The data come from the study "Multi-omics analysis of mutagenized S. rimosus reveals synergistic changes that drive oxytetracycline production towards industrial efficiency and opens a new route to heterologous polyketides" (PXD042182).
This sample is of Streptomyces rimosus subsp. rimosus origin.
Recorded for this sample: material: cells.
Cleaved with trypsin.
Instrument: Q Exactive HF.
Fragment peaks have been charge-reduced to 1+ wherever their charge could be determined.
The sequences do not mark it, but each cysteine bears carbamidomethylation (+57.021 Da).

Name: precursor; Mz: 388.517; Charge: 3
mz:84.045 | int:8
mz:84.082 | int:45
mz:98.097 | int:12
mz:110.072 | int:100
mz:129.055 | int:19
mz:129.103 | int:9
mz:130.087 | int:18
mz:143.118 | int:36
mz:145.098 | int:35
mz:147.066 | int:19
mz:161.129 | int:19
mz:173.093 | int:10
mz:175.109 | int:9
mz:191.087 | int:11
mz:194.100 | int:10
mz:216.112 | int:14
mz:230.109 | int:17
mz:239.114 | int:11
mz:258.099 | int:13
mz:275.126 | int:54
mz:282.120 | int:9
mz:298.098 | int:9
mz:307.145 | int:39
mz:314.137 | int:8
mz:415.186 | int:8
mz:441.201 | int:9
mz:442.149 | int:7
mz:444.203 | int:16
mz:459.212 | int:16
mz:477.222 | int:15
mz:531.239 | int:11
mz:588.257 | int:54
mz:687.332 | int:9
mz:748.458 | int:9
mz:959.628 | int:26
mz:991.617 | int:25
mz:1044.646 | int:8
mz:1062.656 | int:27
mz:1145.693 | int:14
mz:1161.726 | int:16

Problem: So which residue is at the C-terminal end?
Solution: Lysine, K.

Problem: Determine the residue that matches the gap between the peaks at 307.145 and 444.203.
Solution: Between the peaks lies a gap of 137.058, matching histidine (H), for which the residue mass is 137.059.

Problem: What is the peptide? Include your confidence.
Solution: HHTTVGSHCK
Posterior probability: 99%

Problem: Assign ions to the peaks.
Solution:
m/z 307.145: y2
m/z 444.203: y3
m/z 531.239: y4
m/z 588.257: y5
m/z 687.332: y6
m/z 275.126: b2
m/z 477.222: b4
m/z 239.114: b4 2+
m/z 129.103: y1-H2O
m/z 130.087: y1-NH3
m/z 459.212: b4-H2O
m/z 230.109: b4-H2O 2+
m/z 282.120: GSH internal
m/z 298.098: HC internal
m/z 442.149: GSHC internal
m/z 84.082: immonium K-NH3
m/z 110.072: immonium H

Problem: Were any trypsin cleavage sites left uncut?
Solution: Zero.

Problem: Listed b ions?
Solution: b2 and b4.

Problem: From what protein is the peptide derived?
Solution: Bifunctional protein GlmU (glmU, A0ABY3ZA39), residues 404 to 413.

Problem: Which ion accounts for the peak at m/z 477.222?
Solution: The peak at m/z 477.222 belongs to b4, i.e. the first 4 residues (HHTT), charge 1+.